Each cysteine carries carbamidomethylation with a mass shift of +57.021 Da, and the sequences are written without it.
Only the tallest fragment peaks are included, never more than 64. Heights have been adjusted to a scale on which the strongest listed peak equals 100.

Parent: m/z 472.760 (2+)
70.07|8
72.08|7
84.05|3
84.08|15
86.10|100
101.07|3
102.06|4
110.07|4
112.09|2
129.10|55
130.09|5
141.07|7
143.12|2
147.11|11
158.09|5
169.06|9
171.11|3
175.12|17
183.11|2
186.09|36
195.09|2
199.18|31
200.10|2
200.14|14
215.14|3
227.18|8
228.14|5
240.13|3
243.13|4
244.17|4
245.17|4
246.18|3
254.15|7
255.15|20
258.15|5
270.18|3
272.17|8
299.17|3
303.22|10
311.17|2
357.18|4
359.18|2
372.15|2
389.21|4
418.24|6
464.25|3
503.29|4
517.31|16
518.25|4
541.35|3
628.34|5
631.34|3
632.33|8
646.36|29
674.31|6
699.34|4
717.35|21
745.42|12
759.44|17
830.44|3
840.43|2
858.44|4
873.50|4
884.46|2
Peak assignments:
- 86.10: imm. L/I
- 129.10: y1-H2O
- 186.09: b2
- 646.36: y5
- 759.44: y6
- 517.31: y4
- 84.08: imm. K-NH3
- 200.14: int NI-CO
- 147.11: y1
- 303.22: y2
- 169.06: b2-NH3
- 72.08: imm. V
- 418.24: y3
- 228.14: int NI
- 130.09: y1-NH3
- 158.09: a2
- 628.34: y5-H2O
- 102.06: imm. E
- 243.13: int IE
- 357.18: int NIE
- 299.17: b3
- 215.14: int IE-CO
- 464.25: precursor-NH3²⁺
- 84.05: imm. E-H2O
- 112.09: imm. R-NH3
Peptide: ANIEVDRK
Confidence in the match: 0.99
Other candidates: n/a
Formula: C39H69N13O14
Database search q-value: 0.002
Organism: Streptomyces rimosus
Residues the ladder does not order: A1-N2

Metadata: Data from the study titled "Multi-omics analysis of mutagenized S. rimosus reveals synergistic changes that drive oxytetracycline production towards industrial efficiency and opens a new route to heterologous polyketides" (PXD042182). Sample species: Streptomyces rimosus subsp. rimosus. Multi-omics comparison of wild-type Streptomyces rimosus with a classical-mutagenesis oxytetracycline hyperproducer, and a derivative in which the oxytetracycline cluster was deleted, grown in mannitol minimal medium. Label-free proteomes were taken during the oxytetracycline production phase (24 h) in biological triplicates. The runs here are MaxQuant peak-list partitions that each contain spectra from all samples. The sample: material: cells. Cleaved with trypsin. The instrument was Q Exactive HF. Charge deconvolution was applied to those fragments whose charge was readable.